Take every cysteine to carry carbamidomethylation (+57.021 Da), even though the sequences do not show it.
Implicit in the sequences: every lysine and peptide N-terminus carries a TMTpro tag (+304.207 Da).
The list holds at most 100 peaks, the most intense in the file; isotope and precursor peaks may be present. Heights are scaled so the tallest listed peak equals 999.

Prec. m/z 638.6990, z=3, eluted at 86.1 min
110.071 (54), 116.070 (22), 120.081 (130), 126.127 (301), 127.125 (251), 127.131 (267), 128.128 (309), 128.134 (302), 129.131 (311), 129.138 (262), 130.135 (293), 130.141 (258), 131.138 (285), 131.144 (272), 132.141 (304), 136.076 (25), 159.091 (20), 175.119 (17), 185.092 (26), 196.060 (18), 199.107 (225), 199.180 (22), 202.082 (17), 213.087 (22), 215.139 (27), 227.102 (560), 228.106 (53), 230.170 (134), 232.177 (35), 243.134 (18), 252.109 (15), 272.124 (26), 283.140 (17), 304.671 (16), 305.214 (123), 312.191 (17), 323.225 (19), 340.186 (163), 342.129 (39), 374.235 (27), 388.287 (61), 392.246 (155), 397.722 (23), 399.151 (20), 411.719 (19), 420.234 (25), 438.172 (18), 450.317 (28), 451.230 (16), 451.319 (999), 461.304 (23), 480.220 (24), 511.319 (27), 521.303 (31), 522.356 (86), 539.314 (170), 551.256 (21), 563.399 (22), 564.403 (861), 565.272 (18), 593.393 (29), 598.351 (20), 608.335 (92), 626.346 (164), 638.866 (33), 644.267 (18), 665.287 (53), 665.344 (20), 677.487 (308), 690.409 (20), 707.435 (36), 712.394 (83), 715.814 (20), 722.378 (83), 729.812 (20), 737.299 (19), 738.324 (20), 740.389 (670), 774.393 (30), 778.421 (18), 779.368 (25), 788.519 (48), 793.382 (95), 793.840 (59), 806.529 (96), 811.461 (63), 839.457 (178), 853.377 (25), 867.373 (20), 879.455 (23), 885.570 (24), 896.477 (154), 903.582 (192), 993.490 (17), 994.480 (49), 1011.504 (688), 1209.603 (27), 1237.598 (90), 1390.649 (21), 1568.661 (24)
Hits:
  SFSNVGDPEIIK (confidence 99%)
Mods: only the fixed ones; Elemental formula: C74[13C]14H142N16[15N]4O26; Precursor error: -0.2 ppm; Matched intensity: 88%; Backbone bonds with an ion: 11 of 11; Taxon: Mus musculus; Order taken from the database: none
Fragment ions: 120.08 imm. F, 126.13 reporter, 127.13 reporter, 127.13 reporter, 128.13 reporter, 128.13 reporter, 129.13 reporter, 129.14 reporter, 130.14 reporter, 130.14 reporter, 131.14 reporter, 131.14 reporter, 132.14 reporter, 185.09 internal DP-CO, 199.11 internal PE-CO, 202.08 internal SN, 213.09 internal DP, 215.14 internal EI-CO, 227.10 internal PE, 228.11 internal PE isotope, 243.13 internal EI, 272.12 internal VGD, 305.21 cleaved tag, 340.19 internal PEI, 342.13 internal DPE, 392.25 b1, 399.15 internal GDPE, 451.32 y1, 511.32 a2, 521.30 b2-H2O, 539.31 b2, 564.40 y2, 598.35 a3, 608.34 b3-H2O, 626.35 b3, 677.49 y3, 712.39 a4, 722.38 b4-H2O, 740.39 b4, 788.52 y4-H2O, 806.53 y4, 811.46 a5, 839.46 b5, 879.46 b6-NH3, 885.57 y5-H2O, 896.48 b6, 903.58 y5, 993.49 b7-H2O, 994.48 b7-NH3, 1011.50 b7, 1209.60 a9, 1237.60 b9

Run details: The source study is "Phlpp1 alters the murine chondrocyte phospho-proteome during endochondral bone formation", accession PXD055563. Biological source: Mus musculus. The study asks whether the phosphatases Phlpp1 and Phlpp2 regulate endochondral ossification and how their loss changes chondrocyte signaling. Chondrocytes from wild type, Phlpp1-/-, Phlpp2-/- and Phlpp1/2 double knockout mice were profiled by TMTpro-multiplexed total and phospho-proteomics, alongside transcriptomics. Cell lysis in SDS/TEAB, S-trap trypsin digestion, TMTpro labelling, basic pH fractionation into 12 concatenated fractions; part analysed as total proteome, rest Fe-NTA phosphopeptide enriched; nanoLC C18 120 min gradient, Orbitrap Eclipse DDA. Conditions of this sample: material: chondrocytes; extract: total protein (unenriched); fraction: 04. Peptides were produced with trypsin as the protease.